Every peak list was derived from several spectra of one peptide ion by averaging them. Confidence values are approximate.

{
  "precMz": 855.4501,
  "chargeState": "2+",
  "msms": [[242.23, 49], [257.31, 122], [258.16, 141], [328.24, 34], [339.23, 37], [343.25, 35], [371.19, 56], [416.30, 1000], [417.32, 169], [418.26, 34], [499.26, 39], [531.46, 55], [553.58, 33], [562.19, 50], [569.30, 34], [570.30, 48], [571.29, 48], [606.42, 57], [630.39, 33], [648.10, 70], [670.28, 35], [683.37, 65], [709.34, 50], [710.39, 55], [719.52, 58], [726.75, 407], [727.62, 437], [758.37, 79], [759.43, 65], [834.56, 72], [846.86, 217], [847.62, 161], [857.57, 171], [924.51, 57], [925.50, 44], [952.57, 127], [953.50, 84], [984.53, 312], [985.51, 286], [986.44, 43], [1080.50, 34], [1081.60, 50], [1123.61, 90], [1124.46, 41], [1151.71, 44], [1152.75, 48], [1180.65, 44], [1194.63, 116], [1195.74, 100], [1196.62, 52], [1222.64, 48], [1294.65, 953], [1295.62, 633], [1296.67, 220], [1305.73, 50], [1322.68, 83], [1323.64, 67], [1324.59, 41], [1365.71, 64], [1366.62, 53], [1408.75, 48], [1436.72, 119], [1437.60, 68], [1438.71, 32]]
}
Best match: AGEIQARPEQVDAAVR, probability 0.99
Calculated monoisotopic mass: 1708.8856 Da | Matched intensity: 65% | Species: Escherichia coli | Residues whose order the peaks leave open: A1-E3, P8-E9, V11-D12, V15-R16
Identified fragments:
416.30  y4
630.39  y6
758.37  y7
984.53  y9
606.42  y11²⁺
726.75  y13²⁺
258.16  b3
371.19  b4
499.26  b5
570.30  b6
952.57  b9
1080.50  b10
1294.65  b12
1365.71  b13
1436.72  b14
328.24  y3-NH3
1123.61  y10-NH3
1194.63  y11-NH3
1322.68  y12-NH3
709.34  b7-NH3
343.25  a4
924.51  a9
1151.71  a11
1408.75  a14
417.32  y4 isotope
953.50  b9 isotope
1124.46  y10-NH3 isotope
1195.74  y11-NH3 isotope
1295.62  b12 isotope
1323.64  y12-NH3 isotope
1366.62  b13 isotope
1437.60  b14 isotope

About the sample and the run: The sample under study is from Escherichia coli. Fragment ions were generated by HCD. Fragment m/z values are accurate only to about 0.5.